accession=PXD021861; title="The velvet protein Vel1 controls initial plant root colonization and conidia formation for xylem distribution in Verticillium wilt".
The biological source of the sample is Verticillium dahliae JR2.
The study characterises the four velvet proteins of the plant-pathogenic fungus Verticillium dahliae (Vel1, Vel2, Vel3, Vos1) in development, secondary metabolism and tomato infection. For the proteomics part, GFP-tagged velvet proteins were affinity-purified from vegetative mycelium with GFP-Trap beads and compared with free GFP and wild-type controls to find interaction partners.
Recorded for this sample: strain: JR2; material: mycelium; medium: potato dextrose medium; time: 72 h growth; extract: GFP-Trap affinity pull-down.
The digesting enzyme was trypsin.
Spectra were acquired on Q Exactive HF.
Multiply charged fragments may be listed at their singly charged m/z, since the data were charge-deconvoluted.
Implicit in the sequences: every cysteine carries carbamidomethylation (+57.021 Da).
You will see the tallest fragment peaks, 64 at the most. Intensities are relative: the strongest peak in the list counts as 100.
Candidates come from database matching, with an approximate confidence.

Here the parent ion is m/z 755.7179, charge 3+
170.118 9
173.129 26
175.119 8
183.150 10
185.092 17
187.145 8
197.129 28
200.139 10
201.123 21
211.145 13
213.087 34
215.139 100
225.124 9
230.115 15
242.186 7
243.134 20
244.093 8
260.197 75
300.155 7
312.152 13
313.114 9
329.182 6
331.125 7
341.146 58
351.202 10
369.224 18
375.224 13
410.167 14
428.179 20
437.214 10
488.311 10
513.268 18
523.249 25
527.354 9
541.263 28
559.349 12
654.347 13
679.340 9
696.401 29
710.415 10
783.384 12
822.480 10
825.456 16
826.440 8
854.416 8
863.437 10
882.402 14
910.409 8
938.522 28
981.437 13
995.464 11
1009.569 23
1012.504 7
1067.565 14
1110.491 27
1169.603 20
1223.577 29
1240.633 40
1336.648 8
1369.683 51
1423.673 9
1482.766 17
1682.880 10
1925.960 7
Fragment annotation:
y2 +IK 260.197
y3 +D 375.224
y4 +I 488.311
y5 +A 559.349
y6 +H 696.401
y7 +E 825.456
y8 +L 938.522
y9 +A 1009.569
y10 +C 1169.603
y11 +A 1240.633
y12 +E 1369.683
y13 +I 1482.766
y15 +SL 1682.880
y17 +DQ 1925.960
b2 +EI 243.134
b7 783.384
y2-H2O 242.186
b2-H2O 225.124
b13-NH3 1423.673
a2 215.139
int. SL-CO 173.129
int. IP-CO 183.150
int. PD-CO 185.092
int. SL 201.123
int. IP 211.145
int. PD 213.087
int. DQ 244.093
int. AID 300.155
int. DQS-H2O 313.114
int. QSL 329.182
int. DQS 331.125
int. PDQ 341.146
int. PDQS 428.179
int. HAID 437.214
int. PDQSL 541.263
int. PDQSLI 654.347
Putative peptide: EIPDQSLIEACALEHAIDIK, probability 99%
Mods: only the fixed ones
Chemical formula: C98H161N25O34S
Monoisotopic mass: 2264.1358 Da
Precursor error: -1.8 ppm
Backbone bonds with an ion: 15 of 19
Source protein: Gamma interferon inducible lysosomal thiol reductase (BJF96_g8828, A0A2J8F0N3)
Measured neutral mass: 2264.132 Da